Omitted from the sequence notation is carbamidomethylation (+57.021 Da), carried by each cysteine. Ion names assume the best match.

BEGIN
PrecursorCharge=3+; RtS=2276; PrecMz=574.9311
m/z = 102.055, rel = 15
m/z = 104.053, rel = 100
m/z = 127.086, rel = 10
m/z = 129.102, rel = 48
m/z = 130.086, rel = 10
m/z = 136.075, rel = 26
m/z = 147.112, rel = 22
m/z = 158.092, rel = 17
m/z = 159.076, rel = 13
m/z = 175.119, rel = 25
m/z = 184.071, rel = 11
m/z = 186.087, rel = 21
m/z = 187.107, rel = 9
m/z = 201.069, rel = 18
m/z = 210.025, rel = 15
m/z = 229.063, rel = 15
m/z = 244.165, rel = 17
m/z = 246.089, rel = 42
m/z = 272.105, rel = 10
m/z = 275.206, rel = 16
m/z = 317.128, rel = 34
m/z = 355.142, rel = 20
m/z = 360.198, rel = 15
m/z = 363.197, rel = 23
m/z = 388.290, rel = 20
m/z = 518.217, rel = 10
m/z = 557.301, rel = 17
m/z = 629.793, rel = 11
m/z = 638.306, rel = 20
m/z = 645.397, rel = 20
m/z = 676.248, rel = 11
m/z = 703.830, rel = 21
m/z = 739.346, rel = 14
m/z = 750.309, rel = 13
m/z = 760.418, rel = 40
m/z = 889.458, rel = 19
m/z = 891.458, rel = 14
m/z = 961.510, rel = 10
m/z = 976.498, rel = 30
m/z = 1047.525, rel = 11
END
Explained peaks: 147.112 (y1 +K) | 275.206 (y2 +K) | 388.290 (y3 +L) | 645.397 (y6 +AAD) | 760.418 (y7 +N(+0.98)) | 889.458 (y8 +E) | 976.498 (y9 +S) | 1047.525 (y10 +A) | 638.306 (y12^2+ +NN) | 703.830 (y13^2+ +M) | 739.346 (y14^2+ +A) | 246.089 (b2 +MN) | 317.128 (b3 +A) | 676.248 (b6 +MNN) | 129.102 (y1-H2O) | 130.086 (y1-NH3) | 629.793 (y12-NH3^2+) | 229.063 (b2-NH3) | 158.092 (int. NA-CO) | 159.076 (int. AS) | 186.087 (int. NA) | 102.055 (E immonium) | 104.053 (M immonium)
Rank 1: MNAMNNASEN(+0.98)AADLKK
Probability: 0.98
Lower-ranked matches: n/a
Explained intensity: 69% | Cleavages seen: 11 of 15 | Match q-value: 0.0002 | Stretches of unproven order: M1-N2, A11-D13

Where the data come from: Sample from Marchantia polymorpha. Conditions of this sample: run type: fraction series; material: thallus with rhizoids; pooled conditions: Tak-1, Tak-2, Mpfer-1, Mpmri-1; extract: strong cation exchange fractionation; fraction: SCX fraction 6. Enzymatic digestion was performed using trypsin. The spectra come from Q Exactive Plus, and fragmentation was by HCD.